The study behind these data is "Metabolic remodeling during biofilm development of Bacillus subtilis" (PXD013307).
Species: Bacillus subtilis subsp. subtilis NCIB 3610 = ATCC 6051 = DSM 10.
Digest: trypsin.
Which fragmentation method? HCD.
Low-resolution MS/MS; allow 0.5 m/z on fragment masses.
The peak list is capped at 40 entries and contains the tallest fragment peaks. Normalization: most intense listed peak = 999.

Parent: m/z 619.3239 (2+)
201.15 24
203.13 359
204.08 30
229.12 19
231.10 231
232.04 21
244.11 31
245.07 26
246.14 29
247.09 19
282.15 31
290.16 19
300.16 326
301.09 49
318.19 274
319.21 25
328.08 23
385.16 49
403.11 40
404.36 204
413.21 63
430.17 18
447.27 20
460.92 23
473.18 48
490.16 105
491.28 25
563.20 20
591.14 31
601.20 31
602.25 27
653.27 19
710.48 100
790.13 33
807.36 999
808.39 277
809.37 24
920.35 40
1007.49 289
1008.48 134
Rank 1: MVSLPGYPFAR, 0.99
Elemental formula: C58H88N14O14S | Monoisotopic mass: 1236.6325 Da | Precursor error: +0.6 ppm | Explained intensity: 86% | Cleavages seen: 7 of 10 | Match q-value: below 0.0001 | From protein: Polyketide synthase PksM (pksM, P40872) | Measured neutral mass: 1236.633 Da
Peak labels: 203.13 is a2 | 229.12 is y2-NH3 | 231.10 is b2 | 246.14 is y2 | 290.16 is a3 | 300.16 is b3-H2O | 318.19 is b3 | 404.36 is y7(2+) | 413.21 is b4-H2O | 460.92 is y8(2+) | 473.18 is y4-NH3 | 490.16 is y4 | 491.28 is y4 M+1 | 653.27 is y5 | 710.48 is y6 | 807.36 is y7 | 808.39 is y7 M+1 | 920.35 is y8 | 1007.49 is y9 | 1008.48 is y9 M+1